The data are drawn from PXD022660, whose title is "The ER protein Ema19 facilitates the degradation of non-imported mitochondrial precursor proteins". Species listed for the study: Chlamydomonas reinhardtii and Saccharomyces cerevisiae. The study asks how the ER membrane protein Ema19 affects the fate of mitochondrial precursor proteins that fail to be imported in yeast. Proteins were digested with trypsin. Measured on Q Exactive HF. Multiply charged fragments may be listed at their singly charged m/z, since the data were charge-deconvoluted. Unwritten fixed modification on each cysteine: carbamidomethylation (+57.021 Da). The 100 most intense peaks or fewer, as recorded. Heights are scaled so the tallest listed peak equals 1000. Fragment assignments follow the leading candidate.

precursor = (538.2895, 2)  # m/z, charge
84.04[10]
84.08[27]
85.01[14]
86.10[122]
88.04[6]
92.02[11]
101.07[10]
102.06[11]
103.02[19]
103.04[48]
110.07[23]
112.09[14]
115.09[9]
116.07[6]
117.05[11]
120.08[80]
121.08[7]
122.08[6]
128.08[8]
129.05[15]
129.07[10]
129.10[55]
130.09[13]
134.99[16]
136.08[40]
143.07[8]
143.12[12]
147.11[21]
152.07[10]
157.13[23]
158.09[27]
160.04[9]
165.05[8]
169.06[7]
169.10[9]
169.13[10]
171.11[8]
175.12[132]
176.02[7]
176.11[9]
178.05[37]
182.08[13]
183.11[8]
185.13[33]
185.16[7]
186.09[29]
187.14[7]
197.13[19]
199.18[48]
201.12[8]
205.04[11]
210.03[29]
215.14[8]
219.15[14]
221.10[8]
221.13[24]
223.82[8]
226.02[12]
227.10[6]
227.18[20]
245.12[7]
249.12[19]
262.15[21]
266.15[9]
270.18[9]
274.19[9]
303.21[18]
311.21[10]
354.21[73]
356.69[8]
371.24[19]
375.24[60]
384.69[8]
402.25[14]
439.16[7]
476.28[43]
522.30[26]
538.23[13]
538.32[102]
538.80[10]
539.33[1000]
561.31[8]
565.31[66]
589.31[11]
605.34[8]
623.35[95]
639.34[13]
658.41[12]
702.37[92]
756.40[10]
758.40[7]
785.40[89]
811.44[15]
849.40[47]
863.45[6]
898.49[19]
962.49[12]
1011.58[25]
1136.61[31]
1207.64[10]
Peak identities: 175.12 y1, 274.19 y2, 402.25 y3, 565.31 y4, 702.37 y5, 849.40 y6, 962.49 y7, 227.18 b2, 158.09 y1-NH3, 785.40 y6-CH4SO, 898.49 y7-CH4SO, 199.18 a2, 84.04 Imm-Q-NH3, 86.10 Imm-L/I, 101.07 Imm-Q, 110.07 Imm-H, 112.09 Imm-R-NH3, 136.08 Imm-Y
Putative IDs: {"LLM[Oxidation]HYQVR": 0.99}
Chemical formula: C48H78N14O12S; Calculated mass: 1074.5644 Da; Matched intensity: 24%; From protein: Multifunctional protein URA2 (URA2, P07259); Residues: 2080-2087; Protein's organism: Saccharomyces cerevisiae; Observed mass: 1074.564 Da; Residues the ladder does not order: none